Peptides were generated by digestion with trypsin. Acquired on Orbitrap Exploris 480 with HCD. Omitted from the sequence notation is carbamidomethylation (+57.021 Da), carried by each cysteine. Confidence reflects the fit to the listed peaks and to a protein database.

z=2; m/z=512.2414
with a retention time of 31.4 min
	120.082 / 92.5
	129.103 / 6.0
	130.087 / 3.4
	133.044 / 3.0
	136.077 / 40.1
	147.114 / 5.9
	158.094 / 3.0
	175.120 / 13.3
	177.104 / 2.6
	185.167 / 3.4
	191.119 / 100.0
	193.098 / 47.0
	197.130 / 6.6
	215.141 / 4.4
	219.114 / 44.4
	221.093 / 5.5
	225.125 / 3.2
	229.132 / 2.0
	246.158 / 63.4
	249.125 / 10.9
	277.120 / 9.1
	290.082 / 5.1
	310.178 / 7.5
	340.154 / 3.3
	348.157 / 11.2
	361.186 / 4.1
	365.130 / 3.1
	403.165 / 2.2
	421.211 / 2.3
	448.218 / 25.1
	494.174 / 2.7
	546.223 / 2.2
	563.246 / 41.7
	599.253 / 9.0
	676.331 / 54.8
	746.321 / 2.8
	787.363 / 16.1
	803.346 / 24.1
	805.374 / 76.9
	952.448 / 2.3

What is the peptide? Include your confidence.
AFELDSDAR
Assignment confidence: very high, 99%
Competing matches: none in contention

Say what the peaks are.
191.12: a2+ | 120.08: F immonium | 805.37: y7+ | 246.16: y2+ | 676.33: y6+ | 219.11: b2+ | 563.25: y5+ | 448.22: y4+ | 787.36: y7-H2O+ | 175.12: y1+ | 348.16: b3+ | 249.13: internal FE-CO | 277.12: internal FE | 361.19: y3+ | 158.09: y1-NH3+ | 952.45: y8+ | 546.22: y5-NH3+ | 229.13: y2-NH3+

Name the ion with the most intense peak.
Ion: a2+. m/z: 191.119. Corresponds to the first 2 residues (AF), charge 1+, minus CO.

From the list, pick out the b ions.
b2 and b3.

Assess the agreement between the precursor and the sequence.
That is an error of +1.3 ppm, since the calculated m/z is 512.2407.

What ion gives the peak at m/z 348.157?
The peak at m/z 348.157 is assigned to b3+, which represents the first 3 residues (AFE), charge 1+.